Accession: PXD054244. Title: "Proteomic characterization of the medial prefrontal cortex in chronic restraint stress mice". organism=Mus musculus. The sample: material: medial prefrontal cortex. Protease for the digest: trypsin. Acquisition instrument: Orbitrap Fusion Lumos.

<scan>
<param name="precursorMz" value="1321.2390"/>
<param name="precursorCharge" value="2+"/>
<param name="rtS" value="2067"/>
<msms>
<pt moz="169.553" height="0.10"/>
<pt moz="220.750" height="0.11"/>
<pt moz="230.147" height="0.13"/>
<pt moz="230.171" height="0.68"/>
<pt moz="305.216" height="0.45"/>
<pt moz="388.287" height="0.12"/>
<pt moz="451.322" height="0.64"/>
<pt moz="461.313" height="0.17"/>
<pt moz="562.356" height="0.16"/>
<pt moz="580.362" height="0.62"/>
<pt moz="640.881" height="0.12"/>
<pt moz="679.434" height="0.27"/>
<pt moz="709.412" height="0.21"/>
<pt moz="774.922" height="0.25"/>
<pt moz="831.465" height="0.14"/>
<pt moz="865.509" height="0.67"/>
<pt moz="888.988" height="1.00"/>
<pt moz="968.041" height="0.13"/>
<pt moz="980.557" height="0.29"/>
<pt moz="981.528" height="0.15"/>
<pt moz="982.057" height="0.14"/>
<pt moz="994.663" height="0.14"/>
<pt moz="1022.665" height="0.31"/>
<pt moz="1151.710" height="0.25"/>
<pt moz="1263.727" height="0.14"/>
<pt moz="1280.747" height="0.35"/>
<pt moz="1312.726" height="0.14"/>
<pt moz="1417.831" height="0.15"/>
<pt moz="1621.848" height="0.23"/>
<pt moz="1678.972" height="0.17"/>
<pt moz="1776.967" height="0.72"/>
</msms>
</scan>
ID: (tmtpro)-RK(tmtpro)EEEHMIDWVEK(tmtpro) [confident]
Elemental formula: C99[13C]21H192N24[15N]6O33S; Mass error: +4.5 ppm; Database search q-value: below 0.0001; Taxon: Mus musculus; Precursor neutral mass: 2640.463 Da; Stretches of unproven order: K2-E3
Fragment ions: 305.22 cleaved tag; 451.32 y1+; 461.31 b1+; 562.36 y2-H2O+; 580.36 y2+; 679.43 y3+; 709.41 b6++; 774.92 b7++; 831.47 b8++; 865.51 y4+; 888.99 b9++; 994.66 a3+; 1022.67 b3+; 1151.71 b4+; 1263.73 b5-NH3+; 1280.75 b5+; 1312.73 precursor-NH3++; 1417.83 b6+; 1776.97 b9+